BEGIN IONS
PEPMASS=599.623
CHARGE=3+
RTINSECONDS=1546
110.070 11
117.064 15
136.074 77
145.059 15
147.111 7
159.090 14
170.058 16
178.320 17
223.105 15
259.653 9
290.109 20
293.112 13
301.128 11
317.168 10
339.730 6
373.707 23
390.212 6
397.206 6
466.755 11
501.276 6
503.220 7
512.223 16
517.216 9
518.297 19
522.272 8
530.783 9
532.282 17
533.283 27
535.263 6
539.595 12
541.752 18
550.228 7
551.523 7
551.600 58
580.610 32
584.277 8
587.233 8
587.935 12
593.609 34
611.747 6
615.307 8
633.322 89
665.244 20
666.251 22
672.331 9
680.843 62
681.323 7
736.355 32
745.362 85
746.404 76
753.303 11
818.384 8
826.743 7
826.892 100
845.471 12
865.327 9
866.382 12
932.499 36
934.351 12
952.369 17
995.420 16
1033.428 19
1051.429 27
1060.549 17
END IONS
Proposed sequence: GSYEYHQSVIDNTRK (near certain)
Mods: none; Elemental formula: C77H117N23O27; Calculated monoisotopic mass: 1795.8489 Da; Explained intensity: 75%; Bond coverage: 11 of 14; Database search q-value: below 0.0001; Neutral mass: 1795.847 Da; Peptide ends: one end was not made by the enzyme
Peak identities: 147.111 -> y(1) +K, 518.297 -> y(4) +NTR, 259.653 -> y(4)^2, 633.322 -> y(5) +D, 317.168 -> y(5)^2, 746.404 -> y(6) +I, 373.707 -> y(6)^2, 845.471 -> y(7) +V, 932.499 -> y(8) +S, 466.755 -> y(8)^2, 1060.549 -> y(9) +Q, 530.783 -> y(9)^2, 680.843 -> y(11)^2 +YH, 745.362 -> y(12)^2 +E, 826.892 -> y(13)^2 +Y, 551.600 -> y(13)^3, 580.610 -> y(14)^3 +S, 145.059 -> b(2) +GS, 865.327 -> b(7), 952.369 -> b(8) +S, 1051.429 -> b(9) +V, 501.276 -> y(4)-NH3, 615.307 -> y(5)-H2O, 522.272 -> y(9)-NH3^2, 672.331 -> y(11)-NH3^2, 736.355 -> y(12)-H2O^2, 818.384 -> y(13)-NH3^2, 290.109 -> b(3)-H2O, 934.351 -> b(8)-H2O, 1033.428 -> b(9)-H2O, 517.216 -> b(9)-H2O^2, 117.064 -> a(2), 593.609 -> prec-H2O^3, 301.128 -> internal YH, 110.070 -> imm H, 136.074 -> imm Y

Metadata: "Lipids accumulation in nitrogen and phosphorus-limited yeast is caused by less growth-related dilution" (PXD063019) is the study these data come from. Species in the dataset: Yarrowia lipolytica and Rhodotorula toruloides. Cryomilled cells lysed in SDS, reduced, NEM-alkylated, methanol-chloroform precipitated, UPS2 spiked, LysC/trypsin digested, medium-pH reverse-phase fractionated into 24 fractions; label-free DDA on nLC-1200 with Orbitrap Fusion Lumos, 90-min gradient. Recorded for this sample: strain: IFO0880; material: cells; method: label-free data-dependent acquisition, Orbitrap Fusion Lumos. Digestion of the proteins employed trypsin. Precursors were fragmented using HCD.